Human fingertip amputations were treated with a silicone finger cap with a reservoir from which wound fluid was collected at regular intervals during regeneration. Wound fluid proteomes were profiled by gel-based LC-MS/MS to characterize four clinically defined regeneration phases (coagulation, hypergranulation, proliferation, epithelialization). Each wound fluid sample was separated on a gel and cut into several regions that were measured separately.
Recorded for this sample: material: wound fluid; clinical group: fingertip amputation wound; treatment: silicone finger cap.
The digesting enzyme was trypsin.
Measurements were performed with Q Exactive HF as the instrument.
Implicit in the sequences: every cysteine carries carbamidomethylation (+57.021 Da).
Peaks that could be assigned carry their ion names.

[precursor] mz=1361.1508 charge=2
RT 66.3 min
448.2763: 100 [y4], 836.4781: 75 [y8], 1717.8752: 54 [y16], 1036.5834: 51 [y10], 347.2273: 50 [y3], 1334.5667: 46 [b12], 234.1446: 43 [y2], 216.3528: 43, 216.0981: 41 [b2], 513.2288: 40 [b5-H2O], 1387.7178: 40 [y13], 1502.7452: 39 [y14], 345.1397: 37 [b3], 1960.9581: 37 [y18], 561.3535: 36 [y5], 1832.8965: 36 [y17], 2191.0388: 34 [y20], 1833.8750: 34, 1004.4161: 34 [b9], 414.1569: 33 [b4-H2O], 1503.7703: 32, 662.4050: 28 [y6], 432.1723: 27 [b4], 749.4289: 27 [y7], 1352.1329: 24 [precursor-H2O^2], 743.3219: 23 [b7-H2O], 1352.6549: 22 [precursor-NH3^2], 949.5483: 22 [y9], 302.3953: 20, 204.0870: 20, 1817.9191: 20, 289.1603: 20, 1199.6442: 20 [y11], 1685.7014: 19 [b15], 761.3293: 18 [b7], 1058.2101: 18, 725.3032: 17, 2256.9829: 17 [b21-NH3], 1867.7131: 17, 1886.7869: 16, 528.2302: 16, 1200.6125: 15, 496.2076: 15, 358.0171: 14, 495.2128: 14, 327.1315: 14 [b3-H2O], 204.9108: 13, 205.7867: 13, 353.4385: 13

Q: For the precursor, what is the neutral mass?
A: The calculation (m/z − 1.00728) × 2 returns 2720.287 Da.

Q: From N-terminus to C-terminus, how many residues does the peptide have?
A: 25 residues in total.

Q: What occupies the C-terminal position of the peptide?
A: Lysine, K.

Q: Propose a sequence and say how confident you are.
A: SQESVTEQDSKDSTYSLSSTLTLSK (0.99)

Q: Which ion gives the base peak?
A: The peak at m/z 448.2763 is assigned to y4, which represents the last 4 residues (TLSK), charge 1+.

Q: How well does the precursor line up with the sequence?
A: Using the theoretical m/z of 1361.1511, one obtains an error of -0.2 ppm.